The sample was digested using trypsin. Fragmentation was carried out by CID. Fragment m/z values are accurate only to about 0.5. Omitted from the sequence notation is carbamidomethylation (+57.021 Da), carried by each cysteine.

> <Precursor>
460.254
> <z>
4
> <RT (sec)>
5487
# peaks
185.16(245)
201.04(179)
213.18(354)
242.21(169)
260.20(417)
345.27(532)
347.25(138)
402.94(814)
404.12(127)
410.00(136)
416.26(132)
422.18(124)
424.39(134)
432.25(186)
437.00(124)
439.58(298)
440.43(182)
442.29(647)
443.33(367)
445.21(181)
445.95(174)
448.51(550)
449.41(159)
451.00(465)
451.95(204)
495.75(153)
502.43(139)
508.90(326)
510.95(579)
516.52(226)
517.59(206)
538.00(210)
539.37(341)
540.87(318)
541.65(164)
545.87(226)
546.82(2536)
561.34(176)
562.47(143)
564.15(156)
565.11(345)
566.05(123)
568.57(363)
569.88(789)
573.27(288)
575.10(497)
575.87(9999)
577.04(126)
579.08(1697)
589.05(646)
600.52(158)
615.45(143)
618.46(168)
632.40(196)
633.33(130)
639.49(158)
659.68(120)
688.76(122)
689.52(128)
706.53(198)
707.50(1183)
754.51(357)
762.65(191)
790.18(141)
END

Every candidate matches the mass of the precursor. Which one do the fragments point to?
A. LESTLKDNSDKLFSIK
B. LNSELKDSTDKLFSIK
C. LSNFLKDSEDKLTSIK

Option C. The b and y ion matches total 9 for A, 10 for B and 23 for C.

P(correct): 0.99
Annotated peaks: y2 (260.20), y6^2 (345.27), y7^2 (402.94), y9^2 (510.95), y14^3 (546.82), y10^2 (568.57)